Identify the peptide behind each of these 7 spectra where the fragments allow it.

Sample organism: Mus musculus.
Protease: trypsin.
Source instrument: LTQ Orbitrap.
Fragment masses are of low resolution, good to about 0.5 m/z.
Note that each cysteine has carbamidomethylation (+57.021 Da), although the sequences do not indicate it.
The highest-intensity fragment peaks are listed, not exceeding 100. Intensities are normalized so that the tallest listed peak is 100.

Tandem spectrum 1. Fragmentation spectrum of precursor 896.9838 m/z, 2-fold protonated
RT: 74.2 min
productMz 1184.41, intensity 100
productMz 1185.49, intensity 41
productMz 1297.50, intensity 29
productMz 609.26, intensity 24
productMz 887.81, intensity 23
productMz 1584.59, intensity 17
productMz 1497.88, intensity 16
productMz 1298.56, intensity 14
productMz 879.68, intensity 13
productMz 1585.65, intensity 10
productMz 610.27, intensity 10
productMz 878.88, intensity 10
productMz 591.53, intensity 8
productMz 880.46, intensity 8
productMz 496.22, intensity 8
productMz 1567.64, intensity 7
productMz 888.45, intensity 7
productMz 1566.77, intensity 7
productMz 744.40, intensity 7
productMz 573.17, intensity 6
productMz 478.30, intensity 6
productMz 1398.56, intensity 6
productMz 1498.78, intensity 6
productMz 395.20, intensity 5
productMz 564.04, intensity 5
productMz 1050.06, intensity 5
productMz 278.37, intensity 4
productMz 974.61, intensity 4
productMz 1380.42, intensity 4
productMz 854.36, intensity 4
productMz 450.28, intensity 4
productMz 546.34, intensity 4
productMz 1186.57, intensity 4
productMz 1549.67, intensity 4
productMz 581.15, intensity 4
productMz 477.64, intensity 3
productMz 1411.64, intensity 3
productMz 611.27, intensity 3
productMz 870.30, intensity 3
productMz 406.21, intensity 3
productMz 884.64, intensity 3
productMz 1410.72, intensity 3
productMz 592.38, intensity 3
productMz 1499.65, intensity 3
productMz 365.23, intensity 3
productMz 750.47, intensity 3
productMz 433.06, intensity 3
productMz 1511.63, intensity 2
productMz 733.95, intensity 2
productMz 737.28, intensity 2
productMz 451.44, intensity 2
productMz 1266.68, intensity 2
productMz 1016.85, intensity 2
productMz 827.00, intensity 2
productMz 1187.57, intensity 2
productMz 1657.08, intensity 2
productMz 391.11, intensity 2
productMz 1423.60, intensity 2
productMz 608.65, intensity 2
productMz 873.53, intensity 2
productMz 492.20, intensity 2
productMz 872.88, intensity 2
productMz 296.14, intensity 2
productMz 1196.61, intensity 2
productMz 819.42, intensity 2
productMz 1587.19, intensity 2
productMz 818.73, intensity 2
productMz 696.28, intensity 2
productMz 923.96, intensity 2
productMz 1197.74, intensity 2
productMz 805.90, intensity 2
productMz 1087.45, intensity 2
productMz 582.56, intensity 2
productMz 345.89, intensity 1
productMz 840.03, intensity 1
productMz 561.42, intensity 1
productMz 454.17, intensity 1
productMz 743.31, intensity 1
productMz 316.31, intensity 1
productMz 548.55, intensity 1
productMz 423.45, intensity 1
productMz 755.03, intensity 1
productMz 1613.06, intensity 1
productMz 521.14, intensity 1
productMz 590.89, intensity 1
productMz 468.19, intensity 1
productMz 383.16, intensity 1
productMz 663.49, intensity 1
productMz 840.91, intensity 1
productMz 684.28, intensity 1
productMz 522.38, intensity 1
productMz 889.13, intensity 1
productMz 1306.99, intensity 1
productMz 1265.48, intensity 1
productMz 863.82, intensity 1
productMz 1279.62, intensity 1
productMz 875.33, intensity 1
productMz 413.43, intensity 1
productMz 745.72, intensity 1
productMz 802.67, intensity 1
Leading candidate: HASSILPITEFSDITR(+6) - near certain, 99%
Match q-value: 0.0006; Precursor neutral mass: 1791.953 Da
Ion assignments:
365.23,b4-H2O
395.20,y3
478.30,b5-H2O
496.22,b5
581.15,a6
609.26,b6
610.27,b6 isotope
744.40,y6
887.81,precursor-H2O^2
974.61,y8
1184.41,y10
1185.49,y10 isotope
1297.50,y11
1298.56,y11 isotope
1398.56,b13
1410.72,y12
1497.88,y13
1498.78,y13 isotope
1511.63,b14
1566.77,y14-H2O
1567.64,y14-H2O isotope
1584.59,y14
1585.65,y14 isotope

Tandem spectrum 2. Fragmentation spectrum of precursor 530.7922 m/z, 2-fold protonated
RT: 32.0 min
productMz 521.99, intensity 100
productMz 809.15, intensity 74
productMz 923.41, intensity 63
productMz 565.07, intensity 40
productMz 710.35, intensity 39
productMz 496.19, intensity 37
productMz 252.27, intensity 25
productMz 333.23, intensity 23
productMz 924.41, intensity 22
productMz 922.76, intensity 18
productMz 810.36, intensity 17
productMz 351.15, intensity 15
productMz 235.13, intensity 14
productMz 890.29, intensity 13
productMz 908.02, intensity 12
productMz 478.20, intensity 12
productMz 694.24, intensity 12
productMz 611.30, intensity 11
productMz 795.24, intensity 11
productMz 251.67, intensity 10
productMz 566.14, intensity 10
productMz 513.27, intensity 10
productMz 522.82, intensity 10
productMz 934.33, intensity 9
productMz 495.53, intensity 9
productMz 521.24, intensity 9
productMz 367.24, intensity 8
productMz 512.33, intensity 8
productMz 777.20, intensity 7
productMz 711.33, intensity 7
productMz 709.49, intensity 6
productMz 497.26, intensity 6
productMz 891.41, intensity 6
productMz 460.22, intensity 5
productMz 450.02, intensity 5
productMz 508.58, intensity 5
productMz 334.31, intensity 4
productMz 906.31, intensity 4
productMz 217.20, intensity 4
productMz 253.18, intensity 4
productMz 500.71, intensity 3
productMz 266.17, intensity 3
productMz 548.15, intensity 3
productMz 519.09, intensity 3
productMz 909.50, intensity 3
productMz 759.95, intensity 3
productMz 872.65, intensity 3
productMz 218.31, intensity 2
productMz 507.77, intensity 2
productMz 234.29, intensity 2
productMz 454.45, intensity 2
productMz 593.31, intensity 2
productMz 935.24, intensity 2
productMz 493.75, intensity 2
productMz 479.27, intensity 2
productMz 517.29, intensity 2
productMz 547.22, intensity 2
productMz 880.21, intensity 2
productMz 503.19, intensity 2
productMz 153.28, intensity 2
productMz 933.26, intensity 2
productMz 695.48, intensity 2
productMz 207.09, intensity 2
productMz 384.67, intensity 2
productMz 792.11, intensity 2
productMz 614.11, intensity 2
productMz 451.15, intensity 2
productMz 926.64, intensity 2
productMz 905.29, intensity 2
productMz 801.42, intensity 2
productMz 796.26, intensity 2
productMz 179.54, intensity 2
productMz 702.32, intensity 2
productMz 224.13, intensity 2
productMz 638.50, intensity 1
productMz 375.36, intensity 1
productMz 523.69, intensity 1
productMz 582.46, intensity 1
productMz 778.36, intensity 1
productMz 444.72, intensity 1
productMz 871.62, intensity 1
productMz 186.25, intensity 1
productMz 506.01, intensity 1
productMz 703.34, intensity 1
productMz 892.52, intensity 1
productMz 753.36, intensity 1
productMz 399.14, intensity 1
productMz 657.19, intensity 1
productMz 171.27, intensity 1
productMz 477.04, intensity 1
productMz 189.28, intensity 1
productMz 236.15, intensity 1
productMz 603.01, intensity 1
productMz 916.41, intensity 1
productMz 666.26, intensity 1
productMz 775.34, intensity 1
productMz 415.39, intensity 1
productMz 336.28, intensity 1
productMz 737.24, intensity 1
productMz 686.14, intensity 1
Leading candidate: HNVVDETLK(+6) - near certain, 99%
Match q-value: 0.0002; Precursor neutral mass: 1059.570 Da
Ion assignments:
235.13,b2-NH3
266.17,y2
333.23,b3-H2O
351.15,b3
367.24,y3
450.02,b4
451.15,b4 isotope
478.20,y4-H2O
496.19,y4
497.26,y4 isotope
521.99,precursor-H2O^2
547.22,b5-H2O
548.15,b5-NH3
565.07,b5
566.14,b5 isotope
593.31,y5-H2O
611.30,y5
694.24,b6
710.35,y6
711.33,y6 isotope
777.20,b7-H2O
778.36,b7-H2O isotope
795.24,b7
796.26,b7 isotope
809.15,y7
890.29,b8-H2O
906.31,y8-NH3
923.41,y8
924.41,y8 isotope

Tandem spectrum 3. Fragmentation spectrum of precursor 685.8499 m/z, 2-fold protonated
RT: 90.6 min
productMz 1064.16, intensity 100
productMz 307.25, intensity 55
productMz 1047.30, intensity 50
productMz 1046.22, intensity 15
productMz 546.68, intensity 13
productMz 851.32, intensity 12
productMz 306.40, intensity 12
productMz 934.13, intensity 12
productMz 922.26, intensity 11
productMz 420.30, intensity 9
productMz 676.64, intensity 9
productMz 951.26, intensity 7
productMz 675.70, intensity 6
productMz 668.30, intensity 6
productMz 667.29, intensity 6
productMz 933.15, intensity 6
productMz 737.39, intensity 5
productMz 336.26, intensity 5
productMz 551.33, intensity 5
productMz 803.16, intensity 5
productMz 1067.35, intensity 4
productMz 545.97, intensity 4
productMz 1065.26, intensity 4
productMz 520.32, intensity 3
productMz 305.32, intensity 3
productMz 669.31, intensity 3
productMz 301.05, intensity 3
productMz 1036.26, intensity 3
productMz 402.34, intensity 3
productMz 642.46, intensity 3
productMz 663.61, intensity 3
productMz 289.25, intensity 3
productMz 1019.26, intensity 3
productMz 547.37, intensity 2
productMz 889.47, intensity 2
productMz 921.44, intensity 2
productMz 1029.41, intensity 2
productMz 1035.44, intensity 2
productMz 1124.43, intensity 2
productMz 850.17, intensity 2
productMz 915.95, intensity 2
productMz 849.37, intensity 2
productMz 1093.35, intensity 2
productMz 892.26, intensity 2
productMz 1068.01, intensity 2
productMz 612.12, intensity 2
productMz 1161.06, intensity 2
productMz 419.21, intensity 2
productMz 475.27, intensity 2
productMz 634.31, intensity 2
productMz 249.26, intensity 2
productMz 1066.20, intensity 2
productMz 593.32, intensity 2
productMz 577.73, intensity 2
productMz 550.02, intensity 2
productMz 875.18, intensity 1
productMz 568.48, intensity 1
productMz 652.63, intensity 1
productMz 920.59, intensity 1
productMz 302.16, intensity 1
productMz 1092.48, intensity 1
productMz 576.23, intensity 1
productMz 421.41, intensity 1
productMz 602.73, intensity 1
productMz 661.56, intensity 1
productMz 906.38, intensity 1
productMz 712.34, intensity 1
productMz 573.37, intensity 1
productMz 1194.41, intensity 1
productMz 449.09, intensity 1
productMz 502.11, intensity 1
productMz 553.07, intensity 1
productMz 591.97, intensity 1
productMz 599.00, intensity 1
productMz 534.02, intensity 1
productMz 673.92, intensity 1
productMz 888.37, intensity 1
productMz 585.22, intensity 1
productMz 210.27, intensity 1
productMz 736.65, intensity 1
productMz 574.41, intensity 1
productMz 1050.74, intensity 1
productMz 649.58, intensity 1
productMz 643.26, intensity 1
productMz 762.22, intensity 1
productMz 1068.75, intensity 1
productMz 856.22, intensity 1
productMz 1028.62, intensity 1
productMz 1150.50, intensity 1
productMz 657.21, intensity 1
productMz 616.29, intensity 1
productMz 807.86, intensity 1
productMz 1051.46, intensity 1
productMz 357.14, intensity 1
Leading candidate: YGDLANWMIPGK(+6) - near certain, 99%
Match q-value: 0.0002; Precursor neutral mass: 1369.685 Da
Ion assignments:
289.25,y3-H2O
307.25,y3
336.26,b3
402.34,y4-H2O
420.30,y4
421.41,y4 isotope
520.32,b5
551.33,y5
676.64,precursor-H2O^2
737.39,y6
851.32,y7
922.26,y8
934.13,b8-NH3
951.26,b8
1035.44,y9
1046.22,b9-H2O
1047.30,b9-NH3
1064.16,b9
1065.26,b9 isotope

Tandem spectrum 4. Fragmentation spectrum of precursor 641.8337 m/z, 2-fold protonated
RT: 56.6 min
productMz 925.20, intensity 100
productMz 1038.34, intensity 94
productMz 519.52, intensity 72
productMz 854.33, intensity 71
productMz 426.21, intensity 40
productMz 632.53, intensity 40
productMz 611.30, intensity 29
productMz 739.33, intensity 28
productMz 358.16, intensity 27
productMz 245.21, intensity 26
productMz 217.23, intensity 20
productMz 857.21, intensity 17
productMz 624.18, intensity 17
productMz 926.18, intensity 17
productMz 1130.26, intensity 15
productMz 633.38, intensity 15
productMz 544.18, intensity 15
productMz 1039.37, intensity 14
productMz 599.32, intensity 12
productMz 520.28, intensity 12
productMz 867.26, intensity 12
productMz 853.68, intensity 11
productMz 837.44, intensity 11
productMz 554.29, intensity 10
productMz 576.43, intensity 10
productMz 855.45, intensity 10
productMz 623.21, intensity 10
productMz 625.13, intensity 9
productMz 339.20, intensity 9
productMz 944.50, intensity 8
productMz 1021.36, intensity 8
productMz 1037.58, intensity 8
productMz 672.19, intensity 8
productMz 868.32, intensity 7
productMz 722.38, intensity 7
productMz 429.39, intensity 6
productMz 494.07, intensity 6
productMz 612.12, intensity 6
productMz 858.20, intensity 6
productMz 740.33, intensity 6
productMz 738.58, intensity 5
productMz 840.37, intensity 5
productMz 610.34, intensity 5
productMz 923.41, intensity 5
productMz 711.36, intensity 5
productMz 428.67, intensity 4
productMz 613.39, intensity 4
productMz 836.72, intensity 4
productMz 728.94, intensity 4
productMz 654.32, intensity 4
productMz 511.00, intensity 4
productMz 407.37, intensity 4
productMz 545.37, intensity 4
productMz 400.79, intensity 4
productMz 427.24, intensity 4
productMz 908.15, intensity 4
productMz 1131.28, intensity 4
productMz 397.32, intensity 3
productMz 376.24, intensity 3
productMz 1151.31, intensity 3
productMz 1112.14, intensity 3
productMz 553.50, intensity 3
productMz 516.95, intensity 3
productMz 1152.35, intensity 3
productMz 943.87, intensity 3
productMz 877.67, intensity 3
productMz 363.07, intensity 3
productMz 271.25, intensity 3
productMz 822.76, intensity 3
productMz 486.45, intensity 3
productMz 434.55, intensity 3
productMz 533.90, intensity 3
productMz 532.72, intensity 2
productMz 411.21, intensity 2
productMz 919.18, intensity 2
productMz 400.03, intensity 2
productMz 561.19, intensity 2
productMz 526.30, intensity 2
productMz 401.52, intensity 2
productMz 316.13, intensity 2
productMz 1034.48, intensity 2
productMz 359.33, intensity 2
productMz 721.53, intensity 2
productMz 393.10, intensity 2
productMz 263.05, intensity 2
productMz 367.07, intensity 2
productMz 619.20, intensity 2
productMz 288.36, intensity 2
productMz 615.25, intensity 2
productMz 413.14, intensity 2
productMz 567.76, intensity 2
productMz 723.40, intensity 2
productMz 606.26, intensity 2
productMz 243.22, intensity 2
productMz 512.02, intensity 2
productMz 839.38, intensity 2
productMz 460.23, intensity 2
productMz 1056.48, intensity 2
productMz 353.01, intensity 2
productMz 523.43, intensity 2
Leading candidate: MLLADQGQSWK(+6) - near certain, 99%
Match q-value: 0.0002; Precursor neutral mass: 1281.653 Da
Ion assignments:
245.21,b2
339.20,y2
358.16,b3
359.33,b3 isotope
411.21,b4-H2O
426.21,y3
427.24,y3 isotope
519.52,y9^2
526.30,b5-H2O
544.18,b5
545.37,b5 isotope
554.29,y4
576.43,y10^2
611.30,y5
612.12,y5 isotope
632.53,precursor-H2O^2
654.32,b6-H2O
672.19,b6
711.36,b7-H2O
722.38,y6-NH3
723.40,y6-NH3 isotope
739.33,y6
740.33,y6 isotope
839.38,b8-H2O
840.37,b8-NH3
854.33,y7
855.45,y7 isotope
857.21,b8
858.20,b8 isotope
925.20,y8
926.18,y8 isotope
944.50,b9
1038.34,y9
1039.37,y9 isotope

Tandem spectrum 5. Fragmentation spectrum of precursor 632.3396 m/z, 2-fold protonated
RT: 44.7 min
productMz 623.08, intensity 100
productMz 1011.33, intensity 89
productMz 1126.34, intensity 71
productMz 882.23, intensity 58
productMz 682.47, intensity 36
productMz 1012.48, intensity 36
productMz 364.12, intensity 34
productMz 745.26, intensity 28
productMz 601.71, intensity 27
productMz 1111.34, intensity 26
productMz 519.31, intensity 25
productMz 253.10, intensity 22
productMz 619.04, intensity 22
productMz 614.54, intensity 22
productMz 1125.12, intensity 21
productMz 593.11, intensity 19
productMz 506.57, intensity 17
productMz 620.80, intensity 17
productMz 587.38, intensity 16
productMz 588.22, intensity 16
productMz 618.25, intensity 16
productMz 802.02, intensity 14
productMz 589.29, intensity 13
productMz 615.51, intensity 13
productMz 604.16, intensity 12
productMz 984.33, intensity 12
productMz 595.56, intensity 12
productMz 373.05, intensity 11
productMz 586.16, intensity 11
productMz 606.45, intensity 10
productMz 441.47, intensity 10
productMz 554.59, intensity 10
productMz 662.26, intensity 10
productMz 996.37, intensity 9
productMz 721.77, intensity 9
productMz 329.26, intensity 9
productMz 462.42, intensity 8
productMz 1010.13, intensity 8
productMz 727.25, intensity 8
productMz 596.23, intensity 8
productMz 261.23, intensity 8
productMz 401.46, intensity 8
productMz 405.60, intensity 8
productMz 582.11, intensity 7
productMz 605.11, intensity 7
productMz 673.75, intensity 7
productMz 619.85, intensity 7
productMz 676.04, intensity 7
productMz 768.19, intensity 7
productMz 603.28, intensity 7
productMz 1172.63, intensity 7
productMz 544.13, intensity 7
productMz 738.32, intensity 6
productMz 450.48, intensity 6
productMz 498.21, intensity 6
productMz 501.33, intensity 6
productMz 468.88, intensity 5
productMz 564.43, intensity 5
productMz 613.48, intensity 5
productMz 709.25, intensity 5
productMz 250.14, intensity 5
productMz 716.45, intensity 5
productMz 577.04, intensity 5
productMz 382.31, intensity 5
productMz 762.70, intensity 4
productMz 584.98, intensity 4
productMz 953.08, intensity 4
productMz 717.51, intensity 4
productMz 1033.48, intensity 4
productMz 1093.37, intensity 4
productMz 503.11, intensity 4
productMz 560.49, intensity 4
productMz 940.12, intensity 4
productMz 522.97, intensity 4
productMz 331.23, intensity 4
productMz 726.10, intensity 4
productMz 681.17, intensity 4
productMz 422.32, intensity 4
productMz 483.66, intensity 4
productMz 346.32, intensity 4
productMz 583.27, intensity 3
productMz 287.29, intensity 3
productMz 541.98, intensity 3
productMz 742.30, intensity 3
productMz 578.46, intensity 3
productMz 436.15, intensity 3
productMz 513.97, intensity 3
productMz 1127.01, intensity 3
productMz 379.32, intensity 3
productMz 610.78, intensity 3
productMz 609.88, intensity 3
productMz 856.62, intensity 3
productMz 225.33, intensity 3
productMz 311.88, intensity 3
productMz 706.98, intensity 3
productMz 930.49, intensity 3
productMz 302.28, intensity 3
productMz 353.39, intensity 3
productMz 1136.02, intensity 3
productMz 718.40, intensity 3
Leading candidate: HDESLYGPIVK(+6) - near certain, 99%
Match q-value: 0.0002; Precursor neutral mass: 1262.665 Da
Ion assignments:
253.10,b2
364.12,b3-H2O or b6-H2O^2
373.05,b6^2
462.42,y4
506.57,y9^2 or b9^2
519.31,y5
582.11,b5
583.27,b5 isotope
623.08,precursor-H2O^2
682.47,y6
727.25,b6-H2O
745.26,b6
882.23,y8
984.33,a9
1011.33,y9
1012.48,y9 isotope
1093.37,b10-H2O
1111.34,b10
1126.34,y10

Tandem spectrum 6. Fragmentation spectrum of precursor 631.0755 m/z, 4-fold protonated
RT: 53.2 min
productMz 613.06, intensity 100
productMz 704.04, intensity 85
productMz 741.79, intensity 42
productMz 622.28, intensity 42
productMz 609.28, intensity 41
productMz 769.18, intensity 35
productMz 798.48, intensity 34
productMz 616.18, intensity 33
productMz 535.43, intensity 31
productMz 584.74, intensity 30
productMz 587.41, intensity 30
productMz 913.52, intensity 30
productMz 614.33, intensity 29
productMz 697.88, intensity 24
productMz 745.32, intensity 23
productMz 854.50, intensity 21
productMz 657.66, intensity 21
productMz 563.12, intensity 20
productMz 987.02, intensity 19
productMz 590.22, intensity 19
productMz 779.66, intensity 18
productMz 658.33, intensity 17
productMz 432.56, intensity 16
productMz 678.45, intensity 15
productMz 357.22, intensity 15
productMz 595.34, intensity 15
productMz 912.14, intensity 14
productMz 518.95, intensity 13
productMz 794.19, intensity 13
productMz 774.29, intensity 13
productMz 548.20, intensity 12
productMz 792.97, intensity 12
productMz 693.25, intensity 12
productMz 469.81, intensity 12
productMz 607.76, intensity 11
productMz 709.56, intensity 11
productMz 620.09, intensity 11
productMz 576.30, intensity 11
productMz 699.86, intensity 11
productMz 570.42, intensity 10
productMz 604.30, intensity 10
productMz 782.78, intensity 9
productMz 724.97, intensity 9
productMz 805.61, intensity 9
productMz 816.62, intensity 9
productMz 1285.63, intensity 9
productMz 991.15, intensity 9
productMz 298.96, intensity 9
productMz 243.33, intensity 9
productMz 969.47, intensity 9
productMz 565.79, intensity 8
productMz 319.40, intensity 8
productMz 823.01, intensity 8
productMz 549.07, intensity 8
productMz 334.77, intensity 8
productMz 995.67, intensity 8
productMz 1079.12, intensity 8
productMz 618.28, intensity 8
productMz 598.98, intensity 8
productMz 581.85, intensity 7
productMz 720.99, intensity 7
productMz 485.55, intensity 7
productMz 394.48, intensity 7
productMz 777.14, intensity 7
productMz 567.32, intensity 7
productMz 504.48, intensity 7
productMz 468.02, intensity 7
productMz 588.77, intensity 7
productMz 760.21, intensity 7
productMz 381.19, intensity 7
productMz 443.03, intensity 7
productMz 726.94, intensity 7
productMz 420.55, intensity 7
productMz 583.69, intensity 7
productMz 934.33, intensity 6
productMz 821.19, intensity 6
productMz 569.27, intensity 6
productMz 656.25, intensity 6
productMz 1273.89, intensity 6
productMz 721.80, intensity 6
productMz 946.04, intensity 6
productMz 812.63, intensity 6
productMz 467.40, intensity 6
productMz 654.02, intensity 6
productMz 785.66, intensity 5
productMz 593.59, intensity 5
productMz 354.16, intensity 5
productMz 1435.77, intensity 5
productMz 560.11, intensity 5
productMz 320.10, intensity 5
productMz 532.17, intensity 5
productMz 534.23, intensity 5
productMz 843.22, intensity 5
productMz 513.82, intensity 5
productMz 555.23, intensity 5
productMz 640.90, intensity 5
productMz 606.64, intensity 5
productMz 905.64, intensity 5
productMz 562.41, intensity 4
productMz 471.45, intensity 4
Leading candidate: no confident match
Precursor neutral mass: 2520.273 Da

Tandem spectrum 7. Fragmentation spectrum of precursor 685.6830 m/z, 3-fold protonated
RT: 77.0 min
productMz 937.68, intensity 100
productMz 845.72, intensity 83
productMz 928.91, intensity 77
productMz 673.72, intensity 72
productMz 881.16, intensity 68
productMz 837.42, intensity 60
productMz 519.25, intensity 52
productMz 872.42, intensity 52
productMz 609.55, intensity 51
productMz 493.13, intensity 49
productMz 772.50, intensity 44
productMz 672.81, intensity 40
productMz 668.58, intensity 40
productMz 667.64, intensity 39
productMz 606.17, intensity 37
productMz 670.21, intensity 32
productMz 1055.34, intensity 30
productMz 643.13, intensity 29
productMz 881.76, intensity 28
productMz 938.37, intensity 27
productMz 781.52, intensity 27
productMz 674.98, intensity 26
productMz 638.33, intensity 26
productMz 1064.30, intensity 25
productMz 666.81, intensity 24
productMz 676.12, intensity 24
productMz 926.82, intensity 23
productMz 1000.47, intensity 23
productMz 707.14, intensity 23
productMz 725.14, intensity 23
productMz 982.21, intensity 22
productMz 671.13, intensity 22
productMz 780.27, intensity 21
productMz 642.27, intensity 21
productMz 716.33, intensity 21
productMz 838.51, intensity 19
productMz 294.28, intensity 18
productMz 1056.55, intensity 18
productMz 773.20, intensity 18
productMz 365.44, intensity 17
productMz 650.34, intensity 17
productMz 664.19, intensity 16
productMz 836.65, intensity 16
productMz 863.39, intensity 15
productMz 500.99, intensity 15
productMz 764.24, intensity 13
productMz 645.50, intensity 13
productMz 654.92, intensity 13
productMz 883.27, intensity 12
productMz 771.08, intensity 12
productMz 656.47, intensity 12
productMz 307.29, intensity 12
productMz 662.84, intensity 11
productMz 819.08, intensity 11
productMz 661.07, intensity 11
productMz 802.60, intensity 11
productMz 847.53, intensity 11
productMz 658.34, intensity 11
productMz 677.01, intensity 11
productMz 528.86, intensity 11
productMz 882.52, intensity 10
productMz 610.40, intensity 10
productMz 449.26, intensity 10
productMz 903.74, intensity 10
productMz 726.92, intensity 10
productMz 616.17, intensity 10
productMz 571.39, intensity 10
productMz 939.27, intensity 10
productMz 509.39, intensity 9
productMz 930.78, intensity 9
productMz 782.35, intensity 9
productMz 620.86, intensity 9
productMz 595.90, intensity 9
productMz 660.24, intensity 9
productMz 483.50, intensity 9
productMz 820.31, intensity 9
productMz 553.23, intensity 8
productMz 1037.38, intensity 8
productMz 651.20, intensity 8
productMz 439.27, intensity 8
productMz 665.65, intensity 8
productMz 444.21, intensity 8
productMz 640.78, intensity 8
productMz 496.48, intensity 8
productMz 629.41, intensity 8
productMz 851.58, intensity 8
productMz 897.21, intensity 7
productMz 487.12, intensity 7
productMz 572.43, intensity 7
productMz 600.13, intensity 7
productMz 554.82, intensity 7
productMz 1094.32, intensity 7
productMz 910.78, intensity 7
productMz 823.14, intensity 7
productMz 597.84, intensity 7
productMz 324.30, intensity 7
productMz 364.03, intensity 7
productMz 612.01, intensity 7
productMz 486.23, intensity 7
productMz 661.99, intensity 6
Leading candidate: HEALMSDLSAYGSSIQALR(+6) - near certain, 99%
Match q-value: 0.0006; Precursor neutral mass: 2054.027 Da
Ion assignments:
294.28,y2
449.26,b8^2
493.13,y4
500.99,y9^2
519.25,b10-H2O^2
606.17,y5
609.55,b11^2
638.33,b12^2
672.81,b13-H2O^2
725.14,b14^2
780.27,y7
837.42,y8
838.51,y8 isotope
845.72,b16^2
872.42,b17-H2O^2
881.16,b17^2
897.21,b8
928.91,b18-H2O^2
937.68,b18^2
1000.47,y9
1055.34,b10